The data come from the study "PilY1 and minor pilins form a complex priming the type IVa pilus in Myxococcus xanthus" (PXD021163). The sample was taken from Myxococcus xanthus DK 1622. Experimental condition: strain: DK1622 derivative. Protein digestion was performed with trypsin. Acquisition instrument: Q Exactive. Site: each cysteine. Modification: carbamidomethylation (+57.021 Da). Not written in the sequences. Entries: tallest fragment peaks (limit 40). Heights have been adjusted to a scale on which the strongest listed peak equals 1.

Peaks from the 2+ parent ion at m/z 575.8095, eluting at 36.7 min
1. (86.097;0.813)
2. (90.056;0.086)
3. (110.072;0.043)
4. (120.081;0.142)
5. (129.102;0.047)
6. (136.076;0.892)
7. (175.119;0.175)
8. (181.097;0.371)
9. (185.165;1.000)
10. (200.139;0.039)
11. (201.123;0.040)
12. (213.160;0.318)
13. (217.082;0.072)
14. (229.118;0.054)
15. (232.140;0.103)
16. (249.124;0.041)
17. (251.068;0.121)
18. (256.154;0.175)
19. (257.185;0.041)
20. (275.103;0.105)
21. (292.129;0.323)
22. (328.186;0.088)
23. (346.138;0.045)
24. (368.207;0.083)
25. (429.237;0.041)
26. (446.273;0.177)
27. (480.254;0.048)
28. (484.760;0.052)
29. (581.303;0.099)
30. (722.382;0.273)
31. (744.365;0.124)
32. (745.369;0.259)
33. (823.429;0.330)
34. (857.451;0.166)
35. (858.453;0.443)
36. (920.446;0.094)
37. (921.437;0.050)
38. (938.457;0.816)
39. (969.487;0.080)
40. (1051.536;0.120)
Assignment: VLDTFETIGR - very high
PTMs: none
Elemental formula: C51H83N13O17
Monoisotopic mass: 1149.6030 Da
Error: +1.3 ppm
Share of listed intensity explained: 57%
Source protein: Aminotransferase, class II (MXAN_3748, Q1D5Z3)
Position in protein: 380-389
Protein's organism: Myxococcus xanthus
Measured neutral mass: 1149.604 Da
Order not fixed by the main ion series: F5-E6, T7-I8
What each peak is:
185.165 → a2
938.457 → y8
86.097 → L/I immonium
823.429 → y7
213.160 → b2
722.382 → y6
446.273 → y4
175.119 → y1
120.081 → F immonium
1051.536 → y9
232.140 → y2
920.446 → y8-H2O
328.186 → b3
217.082 → internal DT
229.118 → internal LD
921.437 → y8-NH3
429.237 → b4
249.124 → internal TF
201.123 → internal LD-CO
Probably co-isolated: YQLYTAFSR, 2+, precursor 574.79. Ions: b2 292.129, y4 480.254, y5 581.303, y6 744.365, y7 857.451